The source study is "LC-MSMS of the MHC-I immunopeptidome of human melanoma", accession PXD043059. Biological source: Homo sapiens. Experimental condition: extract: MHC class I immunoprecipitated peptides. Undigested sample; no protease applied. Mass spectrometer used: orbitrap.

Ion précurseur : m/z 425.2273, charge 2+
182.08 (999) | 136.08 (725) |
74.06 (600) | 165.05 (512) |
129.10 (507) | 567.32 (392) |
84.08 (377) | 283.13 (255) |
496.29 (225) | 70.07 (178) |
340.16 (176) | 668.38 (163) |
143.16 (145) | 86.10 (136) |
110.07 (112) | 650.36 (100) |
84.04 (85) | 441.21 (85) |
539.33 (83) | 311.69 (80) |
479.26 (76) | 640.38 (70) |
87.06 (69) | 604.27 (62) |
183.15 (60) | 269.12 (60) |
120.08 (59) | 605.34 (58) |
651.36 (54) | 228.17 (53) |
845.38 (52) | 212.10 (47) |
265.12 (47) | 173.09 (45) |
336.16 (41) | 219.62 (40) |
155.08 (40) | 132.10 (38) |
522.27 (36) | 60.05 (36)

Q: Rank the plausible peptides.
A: KVGPNATY
Chance of being right: 0.98

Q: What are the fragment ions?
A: imm(P) (70.07), imm(T) (74.06), imm(K-NH3) (84.08), imm(N) (87.06), imm(Y) (136.08), GP internal (155.08), AT internal (173.09), y1+ (182.08), PN internal (212.10), b2+ (228.17), y2-H2O+ (265.12), GPN internal (269.12), y2+ (283.13), y3-H2O+ (336.16), GPNA internal (340.16), b5-NH3+ (479.26), b5+ (496.29), a6+ (539.33), b6+ (567.32), y6-H2O+ (604.27), a7+ (640.38), b7-H2O+ (650.36), b7+ (668.38)